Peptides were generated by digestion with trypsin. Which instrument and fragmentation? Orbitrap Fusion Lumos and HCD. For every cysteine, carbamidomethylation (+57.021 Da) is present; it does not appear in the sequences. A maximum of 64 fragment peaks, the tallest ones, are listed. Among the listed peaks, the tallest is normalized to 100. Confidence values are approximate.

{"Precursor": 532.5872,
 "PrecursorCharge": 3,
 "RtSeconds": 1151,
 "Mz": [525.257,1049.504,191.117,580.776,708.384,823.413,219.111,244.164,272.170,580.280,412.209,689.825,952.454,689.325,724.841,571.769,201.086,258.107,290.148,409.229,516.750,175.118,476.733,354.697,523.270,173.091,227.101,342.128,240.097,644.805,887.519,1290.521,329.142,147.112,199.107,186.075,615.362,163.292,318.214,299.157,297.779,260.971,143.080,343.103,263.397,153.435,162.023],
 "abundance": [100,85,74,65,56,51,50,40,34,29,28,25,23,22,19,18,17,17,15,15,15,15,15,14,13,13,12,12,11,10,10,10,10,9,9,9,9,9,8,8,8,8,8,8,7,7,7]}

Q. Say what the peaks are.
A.
175.12  y1
272.17  y2
409.23  y3
523.27  y4
708.38  y6
354.70  y6++
689.33  y12++
724.84  y13++
219.11  b2
290.15  b3
580.28  y10-H2O++
580.78  y10-NH3++
644.81  y11-H2O++
191.12  a2
143.08  int AA
173.09  int AE-CO
199.11  int EP-CO
201.09  int AE
227.10  int EP
689.83  y12++ iso1

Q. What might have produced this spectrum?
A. FAAEEPENGKNHPR
How sure: very strong, 99%